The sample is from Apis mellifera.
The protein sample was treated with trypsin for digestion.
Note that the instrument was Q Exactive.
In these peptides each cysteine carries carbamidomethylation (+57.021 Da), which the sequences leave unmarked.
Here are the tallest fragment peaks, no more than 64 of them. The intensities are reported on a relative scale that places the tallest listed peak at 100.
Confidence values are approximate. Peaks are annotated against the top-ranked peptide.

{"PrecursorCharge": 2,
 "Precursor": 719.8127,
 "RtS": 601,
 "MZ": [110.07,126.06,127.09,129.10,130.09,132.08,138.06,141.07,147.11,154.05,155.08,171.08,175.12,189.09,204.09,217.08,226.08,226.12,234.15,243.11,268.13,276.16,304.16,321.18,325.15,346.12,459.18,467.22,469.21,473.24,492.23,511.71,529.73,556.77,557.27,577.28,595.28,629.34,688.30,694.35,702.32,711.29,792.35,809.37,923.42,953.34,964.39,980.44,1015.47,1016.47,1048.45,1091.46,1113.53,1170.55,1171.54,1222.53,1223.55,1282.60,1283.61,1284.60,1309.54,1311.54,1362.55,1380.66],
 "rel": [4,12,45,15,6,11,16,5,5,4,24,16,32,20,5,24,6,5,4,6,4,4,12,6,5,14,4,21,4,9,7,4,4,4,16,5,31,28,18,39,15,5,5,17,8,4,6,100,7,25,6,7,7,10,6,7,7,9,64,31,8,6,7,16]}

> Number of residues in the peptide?
Residue count: 12.

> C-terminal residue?
Arginine (R)

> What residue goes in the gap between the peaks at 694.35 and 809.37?
Subtraction gives 115.02, which matches the residue mass of aspartate (D) (115.03).

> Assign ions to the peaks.
y1 +R at 175.12 | y2 +E at 304.16 | y3 +Y at 467.22 | y4 +Q at 595.28 | y5 +V at 694.35 | y6 +D at 809.37 | y7 +N at 923.42 | y8 +G at 980.44 | y10 +NQ at 1222.53 | b2 +SE at 217.08 | b4 +NQ at 459.18 | y4-H2O at 577.28 | y6-NH3 at 792.35 | y9-NH3 at 1091.46 | a2 at 189.09 | precursor-NH3^2+ at 711.29

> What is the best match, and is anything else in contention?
{"SENQGNDVQYER": 0.99}

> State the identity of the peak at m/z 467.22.
The ion y3 gives the peak at m/z 467.22; it corresponds to the last 3 residues (YER), charge 1+.

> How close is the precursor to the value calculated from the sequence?
The calculated value is m/z 719.8133, and the resulting error is -0.8 ppm.

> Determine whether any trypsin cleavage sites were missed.
Count: 0.

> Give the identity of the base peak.
m/z 980.44 is y8: the last 8 residues (GNDVQYER), charge 1+.